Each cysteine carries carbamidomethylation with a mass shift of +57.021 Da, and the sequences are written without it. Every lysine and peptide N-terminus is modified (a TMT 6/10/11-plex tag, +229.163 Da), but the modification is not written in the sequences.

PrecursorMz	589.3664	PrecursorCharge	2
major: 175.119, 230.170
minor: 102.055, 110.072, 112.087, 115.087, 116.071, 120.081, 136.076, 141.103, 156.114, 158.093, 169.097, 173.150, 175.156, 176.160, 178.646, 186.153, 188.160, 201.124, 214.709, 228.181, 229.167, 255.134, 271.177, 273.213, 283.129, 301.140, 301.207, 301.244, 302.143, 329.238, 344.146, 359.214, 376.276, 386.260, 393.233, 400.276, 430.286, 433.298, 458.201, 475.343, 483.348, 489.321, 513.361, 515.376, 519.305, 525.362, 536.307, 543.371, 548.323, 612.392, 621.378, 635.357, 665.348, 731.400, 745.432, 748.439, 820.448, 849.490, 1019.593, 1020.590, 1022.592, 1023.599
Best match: VTISDGK
Conf.: 99%
Competing matches: none in contention
Mods: only the fixed ones | Elemental formula: C46[13C]8H94N10[15N]2O16 | Calculated monoisotopic mass: 1176.7120 Da | Precursor mass error: +5.3 ppm | Matched intensity: 47% | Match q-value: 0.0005 | Protein: E3 ubiquitin-protein ligase UBR4 (Ubr4, A2AN08) | Location: 1768-1774 | Protein's organism: Mus musculus | Precursor neutral mass: 1176.718 Da
Matched peaks: 230.170 [cleaved tag] | 301.244 [a1] | 329.238 [b1] | 376.276 [y1] | 430.286 [b2] | 433.298 [y2] | 515.376 [a3] | 525.362 [b3-H2O] | 543.371 [b3] | 548.323 [y3] | 612.392 [b4-H2O] | 635.357 [y4] | 745.432 [b5] | 748.439 [y5] | 849.490 [y6]

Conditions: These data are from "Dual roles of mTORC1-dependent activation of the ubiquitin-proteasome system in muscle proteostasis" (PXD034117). Taxon: Mus musculus. Digested with trypsin. The experiment used Q Exactive HF as its mass spectrometer.